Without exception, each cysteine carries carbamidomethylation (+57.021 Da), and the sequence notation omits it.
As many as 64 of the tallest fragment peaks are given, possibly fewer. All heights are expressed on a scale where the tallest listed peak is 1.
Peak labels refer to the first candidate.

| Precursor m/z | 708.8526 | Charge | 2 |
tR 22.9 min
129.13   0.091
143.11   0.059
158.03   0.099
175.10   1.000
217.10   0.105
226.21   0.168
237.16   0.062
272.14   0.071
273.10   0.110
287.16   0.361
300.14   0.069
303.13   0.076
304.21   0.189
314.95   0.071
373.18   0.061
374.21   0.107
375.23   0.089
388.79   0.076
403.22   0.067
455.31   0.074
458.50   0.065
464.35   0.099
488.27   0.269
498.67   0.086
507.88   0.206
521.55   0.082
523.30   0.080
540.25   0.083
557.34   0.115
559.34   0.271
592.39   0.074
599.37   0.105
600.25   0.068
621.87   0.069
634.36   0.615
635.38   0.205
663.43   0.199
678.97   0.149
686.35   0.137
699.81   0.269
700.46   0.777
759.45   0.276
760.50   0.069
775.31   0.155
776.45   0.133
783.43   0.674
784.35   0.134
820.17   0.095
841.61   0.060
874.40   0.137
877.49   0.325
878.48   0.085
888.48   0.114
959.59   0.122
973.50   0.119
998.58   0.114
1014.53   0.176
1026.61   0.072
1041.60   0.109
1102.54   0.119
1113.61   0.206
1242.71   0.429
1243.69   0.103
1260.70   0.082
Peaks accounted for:
y1	175.10
y2-H2O	272.14
y2-NH3	273.10
b2-NH3	287.16
b2	304.21
y3-H2O	373.18
y3-NH3	374.21
b3	403.22
b9++	464.35
y10++	507.88
b4-NH3	523.30
b4	540.25
y11++	557.34
y5-H2O	559.34
b12++	621.87
y6	634.36
p-H2O++	699.81
b7	783.43
b7 iso1	784.35
y9	877.49
y9 iso1	878.48
a10	998.58
y10	1014.53
b10	1026.61
y11	1113.61
b12	1242.71
b12 iso1	1243.69
Candidates, best first:
1. FRVHGADGSVTDR - confident, 99%
Mods: none | Elemental formula: C59H93N21O20 | Precursor error: +0.1 ppm | Explained intensity: 56% | Bond coverage: 7 of 12 | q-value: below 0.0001 | Precursor neutral mass: 1415.691 Da | Stretches of unproven order: F1-R2, G5-D7, G8-S9, T11-D12

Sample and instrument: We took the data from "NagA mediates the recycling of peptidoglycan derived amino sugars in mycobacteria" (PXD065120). Organism: Mycolicibacterium smegmatis. Sample details: material: whole cells; medium: Middlebrook 7H9; time: mid-exponential phase (OD600 0.8); genotype: wild type. Protein digestion was performed with trypsin. Spectra from Orbitrap Fusion. Fragment tolerance: 0.5 m/z.